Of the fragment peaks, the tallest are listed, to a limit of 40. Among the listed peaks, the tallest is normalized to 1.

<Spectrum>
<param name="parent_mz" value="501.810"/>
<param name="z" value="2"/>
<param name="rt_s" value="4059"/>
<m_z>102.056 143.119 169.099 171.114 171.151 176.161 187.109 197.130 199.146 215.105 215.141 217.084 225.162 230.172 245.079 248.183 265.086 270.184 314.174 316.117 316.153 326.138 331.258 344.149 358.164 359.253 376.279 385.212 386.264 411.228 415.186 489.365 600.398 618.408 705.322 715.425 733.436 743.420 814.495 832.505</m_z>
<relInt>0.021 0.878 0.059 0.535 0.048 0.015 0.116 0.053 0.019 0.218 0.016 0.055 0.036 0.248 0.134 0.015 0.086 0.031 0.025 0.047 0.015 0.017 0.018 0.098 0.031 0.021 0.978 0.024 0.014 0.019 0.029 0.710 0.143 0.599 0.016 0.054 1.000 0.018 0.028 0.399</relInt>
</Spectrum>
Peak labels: [(376.28, "y1"), (489.37, "y2"), (618.41, "y3"), (733.44, "y4"), (832.51, "y5"), (171.11, "b2"), (270.18, "b3"), (385.21, "b4"), (359.25, "y1-NH3"), (600.40, "y3-H2O"), (715.43, "y4-H2O"), (814.50, "y5-H2O"), (143.12, "a2"), (171.15, "int VV-CO"), (187.11, "int VD-CO"), (199.15, "int VV"), (215.11, "int VD"), (217.08, "int DE-CO"), (245.08, "int DE"), (314.17, "int VVD"), (326.14, "int VDE-H2O"), (344.15, "int VDE"), (358.16, "int DEL"), (102.06, "E immonium"), (230.17, "intact tag")]
Call: AVVDELK[+229.1629] (prob. 98%)
Mods: a TMT 6/10/11-plex tag on K7
Calculated mass: 1001.5960 Da
Intensity explained: 93%
Cleavages seen: 5 of 6

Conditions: Biological source: Desulfitobacterium hafniense DCB-2. The sample: strain: DCB-2; material: cells; extract: OFF-Gel peptide fraction; fraction: 02. Proteolytic enzyme: trypsin. How were the spectra acquired? On Orbitrap Fusion Lumos, using HCD.